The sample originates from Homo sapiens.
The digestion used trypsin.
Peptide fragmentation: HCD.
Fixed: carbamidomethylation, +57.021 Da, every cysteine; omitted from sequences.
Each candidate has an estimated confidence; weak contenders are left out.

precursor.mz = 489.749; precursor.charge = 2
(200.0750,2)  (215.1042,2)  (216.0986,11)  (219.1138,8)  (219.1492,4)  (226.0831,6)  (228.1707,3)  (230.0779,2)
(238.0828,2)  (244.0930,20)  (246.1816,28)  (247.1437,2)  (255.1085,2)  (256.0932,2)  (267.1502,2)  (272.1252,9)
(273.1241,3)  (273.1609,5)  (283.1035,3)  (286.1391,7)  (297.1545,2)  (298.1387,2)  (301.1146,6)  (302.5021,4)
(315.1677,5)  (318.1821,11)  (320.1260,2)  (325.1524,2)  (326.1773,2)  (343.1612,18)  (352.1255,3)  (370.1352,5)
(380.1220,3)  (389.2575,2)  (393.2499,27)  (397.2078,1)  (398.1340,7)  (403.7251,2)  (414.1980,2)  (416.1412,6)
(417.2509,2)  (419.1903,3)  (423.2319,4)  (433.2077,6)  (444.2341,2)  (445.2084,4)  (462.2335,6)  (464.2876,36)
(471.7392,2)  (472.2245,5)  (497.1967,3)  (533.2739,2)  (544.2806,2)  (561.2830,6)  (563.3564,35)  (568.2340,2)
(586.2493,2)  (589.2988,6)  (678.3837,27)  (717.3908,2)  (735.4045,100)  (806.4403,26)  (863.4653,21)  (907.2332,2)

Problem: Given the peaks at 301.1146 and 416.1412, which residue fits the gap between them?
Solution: gap=115.0266; residue=aspartate (D); residue mass=115.0269

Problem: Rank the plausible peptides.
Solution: DGAGDVAFVK (confidence 99%)

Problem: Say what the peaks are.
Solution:
215.1042: internal-DV
216.0986: a3
219.1138: internal-AF
219.1492: internal-FV-CO
226.0831: b3-H2O
228.1707: y2-H2O
244.0930: b3
246.1816: y2
247.1437: internal-FV
272.1252: internal-GDV
283.1035: b4-H2O
286.1391: internal-DVA
301.1146: b4
318.1821: internal-VAF
343.1612: internal-AGDV
393.2499: y3
398.1340: b5-H2O
403.7251: y8^2+
416.1412: b5
417.2509: internal-VAFV
423.2319: y9-H2O^2+
433.2077: internal-DVAF
464.2876: y4
497.1967: b6-H2O
563.3564: y5
568.2340: b7-H2O
586.2493: b7
678.3837: y6
717.3908: y7-H2O
735.4045: y7
806.4403: y8
863.4653: y9

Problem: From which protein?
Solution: Serotransferrin (TF, P02787), residues 216 to 225.